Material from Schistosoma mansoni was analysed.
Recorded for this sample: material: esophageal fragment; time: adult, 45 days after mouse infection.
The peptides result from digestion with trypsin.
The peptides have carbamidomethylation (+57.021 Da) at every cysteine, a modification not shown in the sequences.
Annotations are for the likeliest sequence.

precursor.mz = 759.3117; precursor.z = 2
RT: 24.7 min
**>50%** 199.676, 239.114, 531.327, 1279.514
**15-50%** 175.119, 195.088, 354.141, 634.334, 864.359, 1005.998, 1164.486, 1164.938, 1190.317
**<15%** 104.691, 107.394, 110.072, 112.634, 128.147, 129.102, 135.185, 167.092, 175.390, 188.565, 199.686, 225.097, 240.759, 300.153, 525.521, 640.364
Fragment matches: 110.072 -> immonium H; 175.119 -> y1; 239.114 -> b2; 354.141 -> b3; 864.359 -> y7; 1164.486 -> y9; 1279.514 -> y10
Sequence: THDWNDVNCNSR (high, 90%)
Modified residues: only the fixed ones
Explained intensity: 37%
Backbone bonds with an ion: 4 of 11
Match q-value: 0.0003
Measured neutral mass: 1516.609 Da
Residues whose order the peaks leave open: T1-H2, W4-N5, D6-S11